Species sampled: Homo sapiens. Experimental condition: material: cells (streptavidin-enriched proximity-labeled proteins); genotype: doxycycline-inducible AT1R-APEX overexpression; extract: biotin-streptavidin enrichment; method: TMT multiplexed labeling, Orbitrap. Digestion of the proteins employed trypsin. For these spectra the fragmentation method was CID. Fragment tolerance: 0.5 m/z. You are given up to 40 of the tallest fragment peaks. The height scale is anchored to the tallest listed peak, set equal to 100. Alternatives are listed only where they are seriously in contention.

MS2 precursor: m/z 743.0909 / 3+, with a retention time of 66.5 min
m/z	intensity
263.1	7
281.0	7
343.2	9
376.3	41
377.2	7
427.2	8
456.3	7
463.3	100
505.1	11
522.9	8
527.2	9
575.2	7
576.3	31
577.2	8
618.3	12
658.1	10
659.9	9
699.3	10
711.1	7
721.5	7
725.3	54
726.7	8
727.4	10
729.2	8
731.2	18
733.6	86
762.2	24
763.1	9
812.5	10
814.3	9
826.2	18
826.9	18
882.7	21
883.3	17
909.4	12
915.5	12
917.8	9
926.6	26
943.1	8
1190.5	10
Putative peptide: [TMT6plex]-ILASLSTFQQM[Oxidation]WISK[TMT6plex] (prob. 99%)
Modified residues: a TMT 6/10/11-plex tag on the N-terminus, oxidation on M11 and a TMT 6/10/11-plex tag on K15
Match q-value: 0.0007
Precursor neutral mass: 2226.251 Da
Specificity: one end was not made by the enzyme
Marked peaks:
343.2  b1
376.3  y1
377.2  y1 M+1
456.3  b2
463.3  y2
522.9  b8-H2O++
527.2  b3
576.3  y3
577.2  y3 M+1
659.9  b10++
727.4  b5
733.6  b11++
762.2  y4
763.1  y4 M+1
826.2  b12++
882.7  b13++
909.4  y5
915.5  b7
926.6  b14++
943.1  y14++
1190.5  b9